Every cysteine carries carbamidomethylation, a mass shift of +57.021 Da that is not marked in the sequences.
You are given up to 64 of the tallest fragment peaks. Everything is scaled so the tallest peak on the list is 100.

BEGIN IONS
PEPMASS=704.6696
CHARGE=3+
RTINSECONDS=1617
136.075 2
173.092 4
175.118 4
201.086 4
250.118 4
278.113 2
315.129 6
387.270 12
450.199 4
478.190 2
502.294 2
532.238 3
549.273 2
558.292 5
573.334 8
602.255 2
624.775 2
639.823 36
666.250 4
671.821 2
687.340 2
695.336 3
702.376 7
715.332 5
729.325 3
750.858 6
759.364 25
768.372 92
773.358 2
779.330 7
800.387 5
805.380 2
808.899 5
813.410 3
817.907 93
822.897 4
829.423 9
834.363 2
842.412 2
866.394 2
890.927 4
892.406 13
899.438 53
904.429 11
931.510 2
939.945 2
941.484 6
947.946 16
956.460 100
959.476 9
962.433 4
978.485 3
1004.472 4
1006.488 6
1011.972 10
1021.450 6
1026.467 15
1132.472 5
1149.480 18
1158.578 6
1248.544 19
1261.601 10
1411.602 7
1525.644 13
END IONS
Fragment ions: 956.460 y15(2+), 817.907 y13(2+), 768.372 y12(2+), 899.438 y14(2+), 639.823 y10(2+), 759.364 y12-18(2+), 947.946 y15-17(2+), 387.270 y3, 1011.972 y16-18(2+), 1261.601 y10-17, 959.476 y8, 573.334 y5, 702.376 y6, 315.129 b3, 808.899 y13-18(2+), 558.292 y9(2+), 890.927 y14-17(2+), 201.086 b2, 250.118 internal NY-28, 450.199 a4, 175.118 y1, 173.092 a2, 695.336 y11-18(2+), 813.410 y7-17, 502.294 y4, 834.363 b7, 478.190 b4, 278.113 internal NY, 136.075 imm. Y
Peptide call: AENYVQEYREQEADLVR
Confidence: 0.99
Other candidates: none
PTMs: none; Formula: C90H138N26O33; Explained intensity: 72%; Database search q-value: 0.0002; From protein: 60S ribosomal protein L7 (PPAR00522_LOCUS6996, A0A7S0YHE6); Order taken from the database: A1-E2, Q6-E7, E10-Q11, L15-V16

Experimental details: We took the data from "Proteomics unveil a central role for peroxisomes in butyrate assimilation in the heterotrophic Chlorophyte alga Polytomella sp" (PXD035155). Biological source: Polytomella sp. SAG 198.80. The sample: strain: SAG 198.80; material: cells; medium: HBP medium with butyrate (1 gC/L); time: exponential growth phase. Peptides were generated by digestion with trypsin. Instrument for these spectra: Q Exactive HF.